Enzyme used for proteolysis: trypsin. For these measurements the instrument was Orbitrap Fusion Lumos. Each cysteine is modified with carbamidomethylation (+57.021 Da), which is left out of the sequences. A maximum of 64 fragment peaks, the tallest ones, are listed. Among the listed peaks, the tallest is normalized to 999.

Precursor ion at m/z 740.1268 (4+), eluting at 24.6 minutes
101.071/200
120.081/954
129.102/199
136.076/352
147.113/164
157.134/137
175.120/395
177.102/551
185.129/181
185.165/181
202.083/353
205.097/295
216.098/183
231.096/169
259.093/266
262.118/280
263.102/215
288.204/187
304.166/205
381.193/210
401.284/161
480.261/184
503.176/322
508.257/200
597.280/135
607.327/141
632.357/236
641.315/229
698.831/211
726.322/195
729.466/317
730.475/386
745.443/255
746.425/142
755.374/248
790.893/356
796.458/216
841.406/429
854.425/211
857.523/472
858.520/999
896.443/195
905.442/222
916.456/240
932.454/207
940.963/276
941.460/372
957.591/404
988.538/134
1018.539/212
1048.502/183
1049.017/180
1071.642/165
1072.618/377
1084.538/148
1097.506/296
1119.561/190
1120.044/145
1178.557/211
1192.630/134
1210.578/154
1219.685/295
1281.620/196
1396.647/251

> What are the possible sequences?
GFGFVVIAASQAQTAIDALNEKEYMQR
Confidence: 0.99

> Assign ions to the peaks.
imm(Q) (101.071) | imm(F) (120.081) | imm(Y) (136.076) | int. IA-CO (157.134) | y1 (175.120) | a2 (177.102) | int. IA (185.129) | b2 (205.097) | int. SQ (216.098) | b3 (262.118) | int. GFV (304.166) | a5 (480.261) | b5 (508.257) | y4 (597.280) | b6 (607.327) | y10²⁺ (641.315) | y11²⁺ (698.831) | y5 (726.322) | y12²⁺ (755.374) | y13²⁺ (790.893) | y14²⁺ (841.406) | y6 (854.425) | y15-H2O²⁺ (896.443) | y15²⁺ (905.442) | y16-NH3²⁺ (932.454) | y16²⁺ (940.963) | y16²⁺ M+1 (941.460) | y18²⁺ (1048.502) | y8 (1097.506) | y20²⁺ (1119.561) | y9 (1210.578) | y10 (1281.620) | y11 (1396.647)

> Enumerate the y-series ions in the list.
y1, y4, y5, y6, y8, y9, y10, y11, y12, y13, y14, y15, y16, y18 and y20.

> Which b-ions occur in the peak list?
b2, b3, b5 and b6.